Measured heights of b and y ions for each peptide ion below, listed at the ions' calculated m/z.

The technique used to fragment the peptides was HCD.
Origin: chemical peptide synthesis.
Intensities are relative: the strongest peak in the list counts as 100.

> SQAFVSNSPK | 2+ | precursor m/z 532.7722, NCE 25
147.113 1 y1
216.098 81 b2
244.166 5 y2
287.135 38 b3
316.174 1 y6²⁺
331.198 3 y3
389.708 1 y7²⁺
425.227 1 y8²⁺
434.203 9 b4
445.241 3 y4
489.256 3 y9²⁺
532.273 29 y5
533.272 18 b5
620.304 1 b6
631.341 32 y6
734.347 1 b7
778.409 46 y7
821.379 1 b8
849.446 100 y8
918.432 1 b9
977.505 1 y9

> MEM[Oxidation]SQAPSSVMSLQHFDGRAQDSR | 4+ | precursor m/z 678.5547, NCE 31
175.119 20 y1
261.090 23 b2
262.151 100 y2
395.202 27 y7²⁺
408.126 12 b3
506.247 5 y13³⁺
526.249 8 y9²⁺
576.274 8 y5
594.779 13 y10²⁺
658.808 22 y11²⁺
673.322 26 y18³⁺
694.253 9 b6
697.001 7 y19³⁺
715.350 16 y12²⁺
758.866 43 y13²⁺
789.396 20 y7
824.386 54 y14²⁺
873.921 20 y15²⁺
917.437 29 y16²⁺
960.953 30 y17²⁺
1009.479 37 y18²⁺
1044.998 11 y19²⁺

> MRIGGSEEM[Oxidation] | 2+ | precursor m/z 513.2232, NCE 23
166.053 74 y1
288.149 16 b2
295.096 18 y2
366.179 2 b7²⁺
401.233 7 b3
424.138 2 y3
430.700 8 b8²⁺
458.254 6 b4
511.170 3 y4
515.276 8 b5
568.192 2 y5
602.308 12 b6
625.213 5 y6
731.350 54 b7
738.297 14 y7
860.393 100 b8
894.399 3 y8